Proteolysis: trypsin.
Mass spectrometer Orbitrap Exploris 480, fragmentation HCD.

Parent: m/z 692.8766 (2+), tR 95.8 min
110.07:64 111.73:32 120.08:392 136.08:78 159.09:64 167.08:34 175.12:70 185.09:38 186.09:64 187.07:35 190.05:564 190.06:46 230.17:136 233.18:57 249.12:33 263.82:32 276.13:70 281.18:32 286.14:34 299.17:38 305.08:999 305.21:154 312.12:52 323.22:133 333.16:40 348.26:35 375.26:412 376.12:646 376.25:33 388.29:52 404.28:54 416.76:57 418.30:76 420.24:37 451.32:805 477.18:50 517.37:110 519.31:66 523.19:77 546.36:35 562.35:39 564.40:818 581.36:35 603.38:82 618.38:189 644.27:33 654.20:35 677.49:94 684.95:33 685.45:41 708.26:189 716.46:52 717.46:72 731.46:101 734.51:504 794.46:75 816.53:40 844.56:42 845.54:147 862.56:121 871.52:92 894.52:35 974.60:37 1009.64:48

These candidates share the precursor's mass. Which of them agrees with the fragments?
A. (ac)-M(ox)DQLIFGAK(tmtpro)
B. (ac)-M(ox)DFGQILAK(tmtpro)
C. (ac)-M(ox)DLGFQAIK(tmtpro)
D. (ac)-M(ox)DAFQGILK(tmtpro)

Option D, (ac)-M(ox)DAFQGILK(tmtpro).

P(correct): 99%
Fragment assignments:
| m/z | ion |
|---|---|
| 305.08 | b2 |
| 564.40 | y2 |
| 451.32 | y1 |
| 376.12 | b3 |
| 190.05 | b1 |
| 734.51 | y4 |
| 120.08 | immonium F |
| 708.26 | b6 |
| 305.21 | tag ion |
| 845.54 | y5-NH3 |
| 862.56 | y5 |
| 677.49 | y3 |
| 523.19 | b4 |
| 276.13 | internal FQ |
| 186.09 | internal QG |
| 312.12 | b3-CH4SO |
| 1009.64 | y6 |
| 333.16 | internal FQG |
| 299.17 | internal QGI |
| 187.07 | internal DA |
| 644.27 | b6-CH4SO |